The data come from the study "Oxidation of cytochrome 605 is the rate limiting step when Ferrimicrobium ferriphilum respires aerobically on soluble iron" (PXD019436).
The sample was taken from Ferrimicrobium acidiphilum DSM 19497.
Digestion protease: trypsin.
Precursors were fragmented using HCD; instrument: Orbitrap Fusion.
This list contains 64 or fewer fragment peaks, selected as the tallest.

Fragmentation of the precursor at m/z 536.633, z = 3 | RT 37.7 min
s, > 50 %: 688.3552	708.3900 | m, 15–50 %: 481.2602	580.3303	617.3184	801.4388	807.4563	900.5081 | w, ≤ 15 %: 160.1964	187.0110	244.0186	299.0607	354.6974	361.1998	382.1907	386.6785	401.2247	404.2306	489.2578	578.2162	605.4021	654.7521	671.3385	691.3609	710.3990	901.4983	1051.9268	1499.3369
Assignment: HMLVVQVIAQQWR (very high)
Modifications: none; Cleavages seen: 9 of 12; Source protein: cytochrome-c oxidase (ctaC2, A0A0D8FR91); Location: 150-162; Species: Ferrimicrobium acidiphilum; Precursor neutral mass: 1606.877 Da
Fragment assignments:
354.70  b6++
361.20  y2
382.19  b3
401.22  y6++
404.23  b7++
481.26  b4
489.26  y3
580.33  b5
617.32  y4
688.36  y5
691.36  b6-NH3
708.39  b6
801.44  y6
807.46  b7
900.51  y7